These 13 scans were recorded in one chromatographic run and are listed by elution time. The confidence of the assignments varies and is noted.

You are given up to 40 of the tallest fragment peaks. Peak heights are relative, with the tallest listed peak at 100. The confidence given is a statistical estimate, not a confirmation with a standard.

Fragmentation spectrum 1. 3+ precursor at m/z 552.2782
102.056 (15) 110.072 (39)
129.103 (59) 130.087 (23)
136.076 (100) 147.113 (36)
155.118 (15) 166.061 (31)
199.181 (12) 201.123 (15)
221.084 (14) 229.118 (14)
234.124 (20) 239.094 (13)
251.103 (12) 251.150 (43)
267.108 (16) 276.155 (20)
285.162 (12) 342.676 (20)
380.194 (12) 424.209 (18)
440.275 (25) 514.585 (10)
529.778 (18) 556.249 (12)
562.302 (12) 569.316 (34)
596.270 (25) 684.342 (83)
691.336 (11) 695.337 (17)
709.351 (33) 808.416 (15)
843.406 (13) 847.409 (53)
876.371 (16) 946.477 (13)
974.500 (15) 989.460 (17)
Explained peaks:
147.113,y(1) +K
440.275,y(3) +HR
569.316,y(4) +E
285.162,y(4)^2
684.342,y(5) +N[Deamidated]
342.676,y(5)^2
847.409,y(6) +Y
424.209,y(6)^2
946.477,y(7) +V
514.585,y(12)^3
251.150,b(2) +IH
380.194,b(3) +E
709.351,b(6) +SIE
808.416,b(7) +V
129.103,y(1)-H2O
130.087,y(1)-NH3
276.155,y(4)-H2O^2
562.302,b(5)-H2O
691.336,b(6)-H2O
201.123,SI internal
229.118,EV internal
267.108,HE internal
102.056,Imm-E
110.072,Imm-H
136.076,Imm-Y
Call: IHESIEVYN[Deamidated]EHRK, 99%

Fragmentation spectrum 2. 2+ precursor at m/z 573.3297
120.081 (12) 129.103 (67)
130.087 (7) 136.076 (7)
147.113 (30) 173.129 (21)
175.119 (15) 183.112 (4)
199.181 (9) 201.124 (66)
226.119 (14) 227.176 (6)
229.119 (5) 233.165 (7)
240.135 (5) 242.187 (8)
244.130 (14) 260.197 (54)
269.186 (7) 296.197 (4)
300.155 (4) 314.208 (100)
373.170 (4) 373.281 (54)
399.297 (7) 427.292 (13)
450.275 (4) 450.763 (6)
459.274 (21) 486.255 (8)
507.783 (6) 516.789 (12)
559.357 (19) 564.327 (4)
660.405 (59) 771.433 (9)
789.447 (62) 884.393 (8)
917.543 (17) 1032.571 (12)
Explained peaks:
175.119,y(1) +R
559.357,y(5)
660.405,y(6) +T
789.447,y(7) +E
917.543,y(8) +K
459.274,y(8)^2
1032.571,y(9) +N[Deamidated]
516.789,y(9)^2
229.119,b(2) +IN[Deamidated]
486.255,b(4) +KE
771.433,y(7)-H2O
450.275,y(8)-H2O^2
450.763,y(8)-NH3^2
507.783,y(9)-H2O^2
201.124,a(2)
564.327,p-H2O^2
199.181,LI-CO internal
227.176,LI internal
244.130,N[Deamidated]K internal
373.170,N[Deamidated]KE internal
Call: IN[Deamidated]KETGTLIR, 99%

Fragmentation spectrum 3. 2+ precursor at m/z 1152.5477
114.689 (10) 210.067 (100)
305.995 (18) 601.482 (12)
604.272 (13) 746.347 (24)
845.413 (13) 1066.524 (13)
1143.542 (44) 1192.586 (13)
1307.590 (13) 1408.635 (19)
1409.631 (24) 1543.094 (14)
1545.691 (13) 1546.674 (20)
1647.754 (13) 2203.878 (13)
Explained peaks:
604.272,y(6)
746.347,y(8) +AA
845.413,y(9) +V
1307.590,y(13)
1408.635,y(14) +T
1545.691,y(15) +H
1143.542,p-NH3^2
1409.631,y(14)+i
Call: LKENTATHTDEFAVAAGGEEGR selected as M+1, 85%; alternatively something else, 15%

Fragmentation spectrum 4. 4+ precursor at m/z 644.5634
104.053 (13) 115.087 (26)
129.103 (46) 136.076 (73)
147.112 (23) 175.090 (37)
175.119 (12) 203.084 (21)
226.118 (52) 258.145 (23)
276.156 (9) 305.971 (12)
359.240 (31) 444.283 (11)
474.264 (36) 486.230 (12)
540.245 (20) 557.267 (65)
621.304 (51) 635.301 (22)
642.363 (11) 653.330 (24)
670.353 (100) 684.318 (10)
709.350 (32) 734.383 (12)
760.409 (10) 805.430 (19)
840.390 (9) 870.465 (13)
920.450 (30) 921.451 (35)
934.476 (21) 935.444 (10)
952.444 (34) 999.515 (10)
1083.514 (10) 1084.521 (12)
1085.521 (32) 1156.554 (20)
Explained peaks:
175.119,y(1) +R
359.240,y(3) +AL
474.264,y(4) +D
621.304,y(5) +M[Oxidation]
734.383,y(6) +I
805.430,y(7) +A
934.476,y(8) +E
709.350,y(12)^2
952.444,y(16)^2
635.301,y(16)^3
486.230,b(4)
557.267,b(5) +A
670.353,b(6) +I
1156.554,b(10)
870.465,y(8)-CH4SO
999.515,y(9)-CH4SO
920.450,y(16)-CH4SO^2
226.118,b(2)-H2O
540.245,b(5)-NH3
653.330,b(6)-NH3
258.145,EK internal
684.318,PEKEEA internal
104.053,Imm-M
Call: KDNQAIPQC[Carbamidomethyl]TPEKEEAIM[Oxidation]DALR selected as M+2, 99%

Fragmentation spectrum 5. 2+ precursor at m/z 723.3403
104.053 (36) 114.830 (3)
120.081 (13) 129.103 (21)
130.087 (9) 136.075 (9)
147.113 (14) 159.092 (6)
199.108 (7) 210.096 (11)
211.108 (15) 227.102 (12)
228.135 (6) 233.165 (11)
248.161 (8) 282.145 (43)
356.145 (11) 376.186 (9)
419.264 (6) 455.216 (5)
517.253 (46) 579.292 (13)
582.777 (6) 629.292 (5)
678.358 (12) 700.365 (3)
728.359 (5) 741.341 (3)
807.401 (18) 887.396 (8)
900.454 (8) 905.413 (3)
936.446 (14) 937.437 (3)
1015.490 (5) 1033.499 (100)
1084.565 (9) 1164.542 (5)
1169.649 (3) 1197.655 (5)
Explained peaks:
147.113,y(1) +K
419.264,y(4) +SGK
579.292,y(5) +C[Carbamidomethyl]
678.358,y(6) +V
807.401,y(7) +E
936.446,y(8) +E
1033.499,y(9) +P
517.253,y(9)^2
1164.542,y(10) +M
582.777,y(10)^2
211.108,b(2) +LN[Ammonia-loss]
282.145,b(3) +A
129.103,y(1)-H2O
130.087,y(1)-NH3
1015.490,y(9)-H2O
199.108,PE-CO internal
227.102,PE internal
356.145,PEE internal
455.216,PEEV internal
104.053,Imm-M
Call: LN[Ammonia-loss]AMPEEVC[Carbamidomethyl]SGKK, 70%; alternatively something else, 30%

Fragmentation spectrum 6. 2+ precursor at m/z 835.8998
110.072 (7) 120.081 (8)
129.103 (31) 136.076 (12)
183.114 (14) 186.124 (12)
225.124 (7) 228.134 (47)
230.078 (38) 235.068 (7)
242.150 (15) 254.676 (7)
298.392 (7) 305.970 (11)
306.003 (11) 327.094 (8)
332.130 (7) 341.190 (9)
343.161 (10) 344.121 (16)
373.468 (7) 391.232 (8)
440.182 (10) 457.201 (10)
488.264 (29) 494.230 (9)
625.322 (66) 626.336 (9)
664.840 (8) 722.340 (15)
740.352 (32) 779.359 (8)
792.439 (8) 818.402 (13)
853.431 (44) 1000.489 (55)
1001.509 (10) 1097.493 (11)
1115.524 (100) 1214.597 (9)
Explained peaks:
341.190,y(2) +H[Carbamidomethyl]K
488.264,y(3) +F
625.322,y(4) +H
740.352,y(5) +D
853.431,y(6) +L
1000.489,y(7) +F
1115.524,y(8) +D
1214.597,y(9) +V
722.340,y(11)^2 +DN
779.359,y(12)^2 +N
228.134,b(2) +IN
343.161,b(3) +D
457.201,b(4) +N
129.103,y(1)-H2O
440.182,b(4)-NH3
230.078,ND internal
344.121,NDN internal
110.072,Imm-H
120.081,Imm-F
Call: INDNVDFLDHFH[Carbamidomethyl]K, 75%; alternatively something else, 25%

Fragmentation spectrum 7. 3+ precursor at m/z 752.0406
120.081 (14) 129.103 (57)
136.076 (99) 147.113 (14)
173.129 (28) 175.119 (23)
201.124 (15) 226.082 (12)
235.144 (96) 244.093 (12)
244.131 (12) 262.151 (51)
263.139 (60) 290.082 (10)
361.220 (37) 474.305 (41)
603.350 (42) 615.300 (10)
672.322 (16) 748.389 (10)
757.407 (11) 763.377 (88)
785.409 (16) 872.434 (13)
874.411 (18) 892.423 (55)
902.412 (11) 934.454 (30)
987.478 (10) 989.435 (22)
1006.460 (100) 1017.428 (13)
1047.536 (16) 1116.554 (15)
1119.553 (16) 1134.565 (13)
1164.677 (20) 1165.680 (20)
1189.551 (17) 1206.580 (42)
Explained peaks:
175.119,y(1) +R
262.151,y(2) +S
361.220,y(3) +V
474.305,y(4) +L
603.350,y(5) +E
763.377,y(6) +C[Carbamidomethyl]
892.423,y(7) +E
1006.460,y(8) +N
1119.553,y(9) +L
1206.580,y(10) +S
263.139,b(2) +VY
748.389,b(6)
934.454,b(8) +EG
1047.536,b(9) +I
1134.565,b(10) +S
874.411,y(7)-H2O
989.435,y(8)-NH3
1189.551,y(10)-NH3
1116.554,b(10)-H2O
987.478,b(17)-H2O^2
235.144,a(2)
173.129,IS-CO internal
201.124,IS internal
226.082,NE-H2O internal
244.093,NE internal
244.131,DK internal
290.082,EC[Carbamidomethyl] internal
136.076,Imm-Y
Call: VYIDKEEGISLNEC[Carbamidomethyl]ELVSR selected as M+1, 99%

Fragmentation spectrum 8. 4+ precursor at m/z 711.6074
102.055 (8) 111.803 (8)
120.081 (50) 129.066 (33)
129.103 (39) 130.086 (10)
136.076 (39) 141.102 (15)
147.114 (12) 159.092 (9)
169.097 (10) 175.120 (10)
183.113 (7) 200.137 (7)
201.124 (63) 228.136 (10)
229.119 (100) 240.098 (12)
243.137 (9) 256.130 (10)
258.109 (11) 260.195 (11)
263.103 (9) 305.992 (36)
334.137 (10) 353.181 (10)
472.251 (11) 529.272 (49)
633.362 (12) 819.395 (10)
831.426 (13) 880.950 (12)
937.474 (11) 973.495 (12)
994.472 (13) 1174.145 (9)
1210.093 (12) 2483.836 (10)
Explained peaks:
147.114,y(1) +K
260.195,y(2) +I
633.362,y(5) +PEF
831.426,y(14)^2
880.950,y(15)^2 +V
973.495,y(17)^2 +NA
1210.093,y(21)^2
229.119,b(2) +VE
129.103,y(1)-H2O
130.086,y(1)-NH3
994.472,b(9)-H2O
201.124,a(2)
141.102,PA-CO internal
169.097,PA internal
256.130,PAS internal
102.055,Imm-E
120.081,Imm-F
159.092,Imm-W
Call: VEVPASWENAVDADKGEVK[Carbamidomethyl]EPEFIK, 15%; alternatively VEVPASWENAVDADK[Carbamidomethyl]GEVKEPEFIK, 15%; alternatively something else, 70%
These differ only in where the modification sits.

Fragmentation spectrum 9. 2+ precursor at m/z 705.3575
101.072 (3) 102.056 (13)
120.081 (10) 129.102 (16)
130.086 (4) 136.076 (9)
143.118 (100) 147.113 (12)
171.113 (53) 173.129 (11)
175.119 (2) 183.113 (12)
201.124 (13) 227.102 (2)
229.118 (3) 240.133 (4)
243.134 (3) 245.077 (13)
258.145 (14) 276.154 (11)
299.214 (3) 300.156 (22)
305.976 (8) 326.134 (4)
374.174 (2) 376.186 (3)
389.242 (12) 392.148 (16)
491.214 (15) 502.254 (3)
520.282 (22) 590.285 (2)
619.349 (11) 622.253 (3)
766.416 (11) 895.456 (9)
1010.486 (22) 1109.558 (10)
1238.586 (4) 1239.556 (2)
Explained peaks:
147.113,y(1) +K
276.154,y(2) +E
389.242,y(3) +I
520.282,y(4) +M
619.349,y(5) +V
766.416,y(6) +F
895.456,y(7) +E
1010.486,y(8) +D
1109.558,y(9) +V
1238.586,y(10) +E
171.113,b(2) +GL
300.156,b(3) +E
129.102,y(1)-H2O
130.086,y(1)-NH3
258.145,y(2)-H2O
143.118,a(2)
201.124,EV-CO internal
229.118,EV internal
243.134,LE internal
245.077,DE internal
374.174,MIE internal
376.186,EFV internal
392.148,DEF internal
491.214,VDEF internal
102.056,Imm-E
120.081,Imm-F
Call: GLEVDEFVMIEK selected as M+1, 99%

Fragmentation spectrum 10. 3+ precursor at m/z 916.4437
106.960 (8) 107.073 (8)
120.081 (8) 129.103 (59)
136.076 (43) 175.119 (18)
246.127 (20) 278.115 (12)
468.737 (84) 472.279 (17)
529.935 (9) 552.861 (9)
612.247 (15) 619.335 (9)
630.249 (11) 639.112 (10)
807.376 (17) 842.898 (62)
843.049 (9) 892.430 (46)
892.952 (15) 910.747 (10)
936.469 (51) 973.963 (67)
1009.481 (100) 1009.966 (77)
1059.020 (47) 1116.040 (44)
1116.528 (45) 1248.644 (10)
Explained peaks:
175.119,y(1) +R
936.469,y(8)
468.737,y(8)^2
807.376,y(15)^2
842.898,y(16)^2 +A
892.430,y(17)^2 +V
973.963,y(18)^2 +Y
1009.481,y(19)^2 +A
1059.020,y(20)^2 +V
1116.040,y(21)^2 +N
246.127,a(2)
120.081,Imm-F
136.076,Imm-Y
Call: C[Carbamidomethyl]LDKNVAYVAGGGFFPN[Deamidated]GGRENTFR, 90%

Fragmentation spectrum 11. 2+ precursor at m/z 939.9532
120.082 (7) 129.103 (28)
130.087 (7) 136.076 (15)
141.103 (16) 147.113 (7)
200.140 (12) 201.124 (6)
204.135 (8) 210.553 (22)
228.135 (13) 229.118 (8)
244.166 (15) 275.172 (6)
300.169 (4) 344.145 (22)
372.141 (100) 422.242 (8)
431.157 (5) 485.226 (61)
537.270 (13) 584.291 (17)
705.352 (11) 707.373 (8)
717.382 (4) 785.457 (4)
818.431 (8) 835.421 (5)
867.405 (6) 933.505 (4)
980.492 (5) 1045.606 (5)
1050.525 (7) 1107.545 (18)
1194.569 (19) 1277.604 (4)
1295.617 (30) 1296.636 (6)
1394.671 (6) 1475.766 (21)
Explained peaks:
147.113,y(1) +K
204.135,y(2) +G
275.172,y(3) +A
422.242,y(4) +F
537.270,y(5) +D
707.373,y(7) +GL
835.421,y(8) +Q
1050.525,y(10) +SQ
1107.545,y(11) +G
1194.569,y(12) +S
1295.617,y(13) +T
372.141,b(3) +[Formyl]-DDI
485.226,b(4) +L
584.291,b(5) +V
129.103,y(1)-H2O
130.087,y(1)-NH3
1277.604,y(13)-H2O
344.145,a(3)
201.124,VT internal
229.118,DI internal
120.082,Imm-F
Call: [Formyl]-DDILVTSGSQQGLDFAGK, 85%; alternatively something else, 15%

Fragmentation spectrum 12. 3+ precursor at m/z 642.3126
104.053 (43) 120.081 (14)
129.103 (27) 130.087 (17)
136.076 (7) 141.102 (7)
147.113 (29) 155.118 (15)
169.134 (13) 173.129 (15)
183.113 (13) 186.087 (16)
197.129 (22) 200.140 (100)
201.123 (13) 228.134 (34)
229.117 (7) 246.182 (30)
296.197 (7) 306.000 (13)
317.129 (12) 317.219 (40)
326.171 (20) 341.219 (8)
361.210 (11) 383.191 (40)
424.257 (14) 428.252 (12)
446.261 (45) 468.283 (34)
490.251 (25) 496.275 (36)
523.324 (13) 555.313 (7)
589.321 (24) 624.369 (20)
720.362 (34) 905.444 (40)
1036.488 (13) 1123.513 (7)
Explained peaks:
147.113,y(1) +K
246.182,y(2) +V
361.210,y(3) +D
490.251,y(4) +E
589.321,y(5) +V
720.362,y(6) +M
905.444,y(8) +GQ
1036.488,y(9) +M
1123.513,y(10) +S
228.134,b(2) +NI
341.219,b(3) +L
129.103,y(1)-H2O
130.087,y(1)-NH3
424.257,b(4)-H2O
523.324,b(5)-H2O
200.140,a(2)
173.129,TV-CO internal
183.113,TV-H2O internal
186.087,GQ internal
201.123,TV internal
229.117,VE internal
317.129,MGQ internal
104.053,Imm-M
Call: NILTVEMSMGQMVEDVK selected as M+1, 99%

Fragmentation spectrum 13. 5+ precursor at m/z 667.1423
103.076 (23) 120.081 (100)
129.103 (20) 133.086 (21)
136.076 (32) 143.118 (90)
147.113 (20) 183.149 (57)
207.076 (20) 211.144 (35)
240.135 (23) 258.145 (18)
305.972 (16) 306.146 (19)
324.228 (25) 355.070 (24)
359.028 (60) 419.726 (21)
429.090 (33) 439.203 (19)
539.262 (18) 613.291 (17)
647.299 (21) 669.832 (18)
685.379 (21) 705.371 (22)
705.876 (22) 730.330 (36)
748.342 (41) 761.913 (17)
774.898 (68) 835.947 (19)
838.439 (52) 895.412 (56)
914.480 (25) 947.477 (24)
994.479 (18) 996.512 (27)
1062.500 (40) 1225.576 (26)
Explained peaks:
147.113,y(1) +K
947.477,y(8)
1062.500,y(9) +N[Deamidated]
1225.576,y(10) +Y
613.291,y(10)^2
669.832,y(11)^2 +L
774.898,y(13)^2 +PI
647.299,b(6)
748.342,b(7) +T
895.412,b(8) +F
994.479,b(9) +V
996.512,b(20)^2
129.103,y(1)-H2O
258.145,y(2)-NH3
730.330,b(7)-H2O
439.203,b(8)-H2O^2
539.262,b(10)-H2O^2
183.149,LP-CO internal
211.144,LP internal
324.228,LPI internal
120.081,Imm-F
136.076,Imm-Y
Call: RC[Carbamidomethyl]ASTATFVTAGSSLASLPILYN[Deamidated]GTEEQKQK selected as M+2, 90%

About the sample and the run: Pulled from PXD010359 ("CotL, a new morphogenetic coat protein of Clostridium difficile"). Taxon: Clostridioides difficile 630. The study characterises CotL, a spore coat protein of Clostridioides difficile needed for assembly of the spore coat and exosporium. Shotgun proteomics of purified spores was used to identify spore proteins. Only one run, from strain 630 spores, is deposited here. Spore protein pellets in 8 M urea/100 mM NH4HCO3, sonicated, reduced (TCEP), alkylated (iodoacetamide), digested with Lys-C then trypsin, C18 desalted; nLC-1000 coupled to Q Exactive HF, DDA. Recorded for this sample: strain: 630; material: spores; extract: total spore proteins, urea 8 M. The protease here was trypsin. Spectra were recorded on Q Exactive HF using HCD fragmentation.